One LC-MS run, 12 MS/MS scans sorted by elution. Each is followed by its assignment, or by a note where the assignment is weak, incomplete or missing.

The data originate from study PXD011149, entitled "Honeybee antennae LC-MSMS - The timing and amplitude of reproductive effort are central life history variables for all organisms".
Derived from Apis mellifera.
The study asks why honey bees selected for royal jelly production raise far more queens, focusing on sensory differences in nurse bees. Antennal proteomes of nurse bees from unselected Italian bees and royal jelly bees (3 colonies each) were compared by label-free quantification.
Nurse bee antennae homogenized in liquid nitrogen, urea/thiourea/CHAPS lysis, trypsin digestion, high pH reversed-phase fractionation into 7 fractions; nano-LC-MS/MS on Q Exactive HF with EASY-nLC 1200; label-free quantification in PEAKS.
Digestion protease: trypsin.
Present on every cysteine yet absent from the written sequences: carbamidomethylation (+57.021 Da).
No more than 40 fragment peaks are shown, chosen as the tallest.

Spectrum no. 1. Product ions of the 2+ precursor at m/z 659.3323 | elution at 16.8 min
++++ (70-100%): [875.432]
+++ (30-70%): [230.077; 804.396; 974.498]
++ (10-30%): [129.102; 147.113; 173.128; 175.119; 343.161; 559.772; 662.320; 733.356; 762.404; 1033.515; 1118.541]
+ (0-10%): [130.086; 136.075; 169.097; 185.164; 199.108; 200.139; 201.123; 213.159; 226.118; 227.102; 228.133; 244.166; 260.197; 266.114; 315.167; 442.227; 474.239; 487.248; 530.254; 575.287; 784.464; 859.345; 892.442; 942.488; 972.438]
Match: DNLVAAASTGQGGR with an M+1 precursor
Confidence: 99%
Elemental formula: C52H89N19O21
Cleavages seen: 9 of 13
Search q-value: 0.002
Neutral mass: 1316.650 Da (M+1 peak)
Explained peaks: 175.119: y1, 185.164: internal-LV-CO, 200.139: internal-NL-CO, 213.159: internal-LV, 228.133: internal-NL, 230.077: b2, 315.167: a3, 343.161: b3, 442.227: b4, 474.239: y5, 575.287: y6, 662.320: y7, 733.356: y8, 804.396: y9, 875.432: y10, 974.498: y11

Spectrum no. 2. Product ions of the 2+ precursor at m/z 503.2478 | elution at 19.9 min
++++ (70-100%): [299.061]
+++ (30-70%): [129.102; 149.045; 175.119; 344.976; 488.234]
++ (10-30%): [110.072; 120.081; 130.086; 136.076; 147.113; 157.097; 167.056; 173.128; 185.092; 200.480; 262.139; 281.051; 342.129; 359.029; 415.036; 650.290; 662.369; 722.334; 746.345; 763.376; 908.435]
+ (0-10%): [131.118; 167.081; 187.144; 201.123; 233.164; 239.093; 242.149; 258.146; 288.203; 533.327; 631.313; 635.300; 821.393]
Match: PSVSFPEDK
Confidence: 99%
Elemental formula: C45H68N10O16
Precursor mass error: -0.4 ppm
Cleavages seen: 7 of 8
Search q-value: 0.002
Neutral mass: 1004.481 Da
Explained peaks: 120.081: imm. F, 129.102: y1-H2O, 130.086: y1-NH3, 147.113: y1, 157.097: a2, 167.081: b2-H2O, 185.092: b2, 262.139: y2, 342.129: internal-PED, 488.234: y4, 635.300: y5, 722.334: y6, 908.435: y8

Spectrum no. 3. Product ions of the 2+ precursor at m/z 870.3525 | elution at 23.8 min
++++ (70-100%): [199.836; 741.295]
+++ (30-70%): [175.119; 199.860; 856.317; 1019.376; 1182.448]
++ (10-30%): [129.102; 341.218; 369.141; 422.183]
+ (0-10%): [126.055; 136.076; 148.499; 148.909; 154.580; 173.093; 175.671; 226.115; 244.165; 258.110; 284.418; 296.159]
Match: ATQEQYYN(+0.98)GFDCSR
Confidence: 99%
Elemental formula: C73H102N20O28S
Precursor mass error: +0.7 ppm
Cleavages seen: 7 of 13
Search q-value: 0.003
Neutral mass: 1738.690 Da
Explained peaks: 136.076: imm. Y, 173.093: b2, 175.119: y1, 258.110: internal-QE, 422.183: y3, 741.295: y6, 856.317: y7, 1019.376: y8, 1182.448: y9

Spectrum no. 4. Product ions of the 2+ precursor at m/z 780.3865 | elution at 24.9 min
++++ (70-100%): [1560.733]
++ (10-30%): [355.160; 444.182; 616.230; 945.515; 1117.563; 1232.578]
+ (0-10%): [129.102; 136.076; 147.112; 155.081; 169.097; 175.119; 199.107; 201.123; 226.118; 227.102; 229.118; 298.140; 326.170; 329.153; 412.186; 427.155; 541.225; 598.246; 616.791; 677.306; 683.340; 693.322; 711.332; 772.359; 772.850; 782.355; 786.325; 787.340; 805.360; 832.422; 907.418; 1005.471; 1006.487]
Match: LDVPEVTQSEEGQK with an M+1 precursor
Confidence: 85%
Next best: other, 15%
Elemental formula: C65H107N17O27
Cleavages seen: 5 of 13
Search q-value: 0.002
Neutral mass: 1558.758 Da (M+1 peak)
Explained peaks: 129.102: y1-H2O, 147.112: y1, 201.123: a2, 229.118: b2, 677.306: y6, 787.340: y7-H2O, 805.360: y7, 1005.471: y9

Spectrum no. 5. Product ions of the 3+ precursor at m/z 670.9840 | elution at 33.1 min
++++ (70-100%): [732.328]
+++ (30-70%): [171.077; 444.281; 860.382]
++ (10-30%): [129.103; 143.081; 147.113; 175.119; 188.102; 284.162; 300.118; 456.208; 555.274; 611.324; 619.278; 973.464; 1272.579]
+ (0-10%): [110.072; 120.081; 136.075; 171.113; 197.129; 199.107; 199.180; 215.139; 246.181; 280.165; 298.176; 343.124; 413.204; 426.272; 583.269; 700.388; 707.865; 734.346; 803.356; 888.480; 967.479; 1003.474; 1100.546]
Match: GDP(+15.99)GLP(+15.99)GLP(+15.99)GEIGAP(+15.99)GNSGER
Confidence: 35%
Next best: other, 65%
Neutral mass: 2009.930 Da
Explained peaks: 143.081: internal-P(+15.99)G-CO, 171.077: internal-P(+15.99)G, 171.113: internal-GL, 175.119: y1, 284.162: internal-P(+15.99)GL, 300.118: internal-P(+15.99)GE, 343.124: b4, 413.204: internal-LP(+15.99)GE, 456.208: b5, 583.269: internal-P(+15.99)GLP(+15.99)GE, 619.278: y6, 732.328: y7, 803.356: y8, 860.382: y9, 973.464: y10, 1272.579: y13

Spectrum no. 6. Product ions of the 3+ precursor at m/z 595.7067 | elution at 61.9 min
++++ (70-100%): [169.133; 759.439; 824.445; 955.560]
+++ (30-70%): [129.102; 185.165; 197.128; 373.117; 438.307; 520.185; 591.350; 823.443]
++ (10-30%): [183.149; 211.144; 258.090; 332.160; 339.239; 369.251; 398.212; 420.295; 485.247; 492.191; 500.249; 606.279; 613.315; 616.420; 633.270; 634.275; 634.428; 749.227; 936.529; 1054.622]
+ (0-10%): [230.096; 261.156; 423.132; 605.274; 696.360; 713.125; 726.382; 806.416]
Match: PVPVPIKVPVPAPYAIK
Confidence: 85%
Next best: other, 15%
Elemental formula: C89H145N19O19
Precursor mass error: +1.0 ppm
Cleavages seen: 5 of 16
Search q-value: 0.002
Neutral mass: 1784.098 Da
Explained peaks: 129.102: y1-H2O, 169.133: a2, 197.128: b2, 332.160: internal-APY, 339.239: internal-PIK, 438.307: internal-VPIK, 500.249: internal-PAPYA, 591.350: y5, 634.428: internal-PVPIKV, 759.439: y7, 955.560: y9, 1054.622: y10

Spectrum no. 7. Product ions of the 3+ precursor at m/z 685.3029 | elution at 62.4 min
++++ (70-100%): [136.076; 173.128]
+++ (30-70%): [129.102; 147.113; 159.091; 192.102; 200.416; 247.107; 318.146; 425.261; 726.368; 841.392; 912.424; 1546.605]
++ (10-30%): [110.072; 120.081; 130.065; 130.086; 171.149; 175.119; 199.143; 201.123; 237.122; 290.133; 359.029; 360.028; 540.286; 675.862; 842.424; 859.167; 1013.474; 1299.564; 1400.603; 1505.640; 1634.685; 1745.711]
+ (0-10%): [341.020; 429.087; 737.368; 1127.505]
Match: YTAMWTGDNTADWDHLR with an M+1 precursor
Confidence: 99%
Elemental formula: C90H125N25O29S
Cleavages seen: 10 of 16
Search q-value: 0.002
Neutral mass: 2052.887 Da (M+1 peak)
Explained peaks: 110.072: imm. H, 136.076: imm. Y, 159.091: imm. W, 175.119: y1, 237.122: a2, 247.107: b2-H2O, 318.146: b3-H2O, 425.261: y3, 540.286: y4, 726.368: y5, 841.392: y6, 912.424: y7, 1013.474: y8, 1127.505: y9, 1299.564: y11, 1400.603: y12

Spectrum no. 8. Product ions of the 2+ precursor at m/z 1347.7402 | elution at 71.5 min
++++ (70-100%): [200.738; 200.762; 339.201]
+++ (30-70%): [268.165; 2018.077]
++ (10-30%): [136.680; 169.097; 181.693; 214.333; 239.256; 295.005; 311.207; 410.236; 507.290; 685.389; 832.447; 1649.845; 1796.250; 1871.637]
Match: PAVAPAVAPTVAPVPSAEGVDIPVSNIR
Confidence: 60%
Next best: other, 40%
Neutral mass: 2693.466 Da
Explained peaks: 169.097: b2, 268.165: b3, 311.207: a4, 339.201: b4, 507.290: b6, 685.389: y6, 2018.077: y20

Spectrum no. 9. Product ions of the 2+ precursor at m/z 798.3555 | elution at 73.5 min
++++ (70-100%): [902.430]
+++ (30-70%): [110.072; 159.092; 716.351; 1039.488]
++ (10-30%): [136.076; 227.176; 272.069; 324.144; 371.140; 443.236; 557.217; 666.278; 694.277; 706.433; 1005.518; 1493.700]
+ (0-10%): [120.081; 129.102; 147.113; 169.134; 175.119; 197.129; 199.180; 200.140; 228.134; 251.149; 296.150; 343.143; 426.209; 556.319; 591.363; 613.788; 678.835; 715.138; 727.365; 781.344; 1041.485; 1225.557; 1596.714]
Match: CQ(-17.03)VWHWCLPNGR
Confidence: 75%
Next best: other, 25%
Neutral mass: 1594.696 Da
Explained peaks: 110.072: imm. H, 159.092: imm. W, 175.119: y1, 272.069: b2, 296.150: internal-WH-CO, 324.144: internal-WH, 343.143: a3, 371.140: b3, 426.209: y4-NH3, 443.236: y4, 556.319: y5, 557.217: b4, 666.278: a5, 694.277: b5, 716.351: y6, 902.430: y7, 1039.488: y8, 1225.557: y9

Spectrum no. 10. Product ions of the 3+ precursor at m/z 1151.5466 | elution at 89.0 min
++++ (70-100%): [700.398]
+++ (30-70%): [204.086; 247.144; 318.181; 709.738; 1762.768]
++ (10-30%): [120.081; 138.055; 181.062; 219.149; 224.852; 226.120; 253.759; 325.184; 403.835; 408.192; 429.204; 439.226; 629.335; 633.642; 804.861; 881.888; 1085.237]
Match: VFALENPQVN(+0.98)VLNYSPGPVETDMYHEVCTK with an M+1 precursor
Confidence: 15%
Next best: VFALEN(+0.98)PQVNVLNYSPGPVETDMYHEVCTK with an M+1 precursor, 15%; VFALENPQVNVLN(+0.98)YSPGPVETDMYHEVCTK with an M+1 precursor, 15%; other, 55%
Neutral mass: 3451.618 Da (M+1 peak)
Explained peaks for the first candidate: 120.081: imm. F, 219.149: a2, 226.120: internal-PQ, 247.144: b2, 318.181: b3, 325.184: internal-PQV, 408.192: y3, 804.861: y13²⁺, 881.888: y15²⁺, 1762.768: y15

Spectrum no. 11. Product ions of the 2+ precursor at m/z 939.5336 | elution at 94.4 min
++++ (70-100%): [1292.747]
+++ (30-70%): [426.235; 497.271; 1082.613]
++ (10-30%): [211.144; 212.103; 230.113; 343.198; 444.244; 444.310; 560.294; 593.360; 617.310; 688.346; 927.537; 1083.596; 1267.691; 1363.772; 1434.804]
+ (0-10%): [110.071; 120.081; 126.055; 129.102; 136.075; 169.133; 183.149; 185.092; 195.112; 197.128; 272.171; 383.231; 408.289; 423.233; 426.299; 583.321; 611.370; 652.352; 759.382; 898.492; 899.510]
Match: (+43.01)-SVLTAAPLPLLAAGHGPLH
Confidence: 90%
Elemental formula: C86H140N24O23
Precursor mass error: +0.2 ppm
Cleavages seen: 11 of 18
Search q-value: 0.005
Neutral mass: 1877.053 Da
Explained peaks: 110.071: imm. H, 183.149: internal-PL-CO, 211.144: internal-PL, 212.103: b2-H2O, 230.113: b2, 343.198: b3, 423.233: y4, 426.235: b4-H2O, 444.244: b4, 497.271: b5-H2O, 560.294: y5, 617.310: y6, 688.346: y7, 759.382: y8, 1082.613: y11, 1292.747: y13, 1363.772: y14, 1434.804: y15

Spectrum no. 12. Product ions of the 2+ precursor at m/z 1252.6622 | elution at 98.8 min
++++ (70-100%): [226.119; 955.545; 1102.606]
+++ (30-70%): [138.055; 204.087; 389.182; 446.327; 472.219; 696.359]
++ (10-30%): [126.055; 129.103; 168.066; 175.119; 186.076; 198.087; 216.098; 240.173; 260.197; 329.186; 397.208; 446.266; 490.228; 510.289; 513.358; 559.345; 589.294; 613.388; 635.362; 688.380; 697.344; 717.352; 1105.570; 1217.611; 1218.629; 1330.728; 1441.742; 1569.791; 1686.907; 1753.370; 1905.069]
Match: NTLPQYTVQQLDFPGIEIADIK with an M+1 precursor
Confidence: 90%
Elemental formula: C114H179N27O36
Cleavages seen: 10 of 21
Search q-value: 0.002
Neutral mass: 2503.310 Da (M+1 peak)
Explained peaks: 129.103: y1-H2O, 198.087: b2-H2O, 216.098: b2, 260.197: y2, 329.186: b3, 389.182: internal-PQY, 397.208: internal-PGIE, 446.266: y4, 490.228: internal-PQYT, 510.289: internal-PGIEI, 559.345: y5, 589.294: internal-PQYTV, 688.380: y6, 717.352: b6, 955.545: y9, 1102.606: y10, 1330.728: y12, 1441.742: y13-NH3, 1569.791: y14-NH3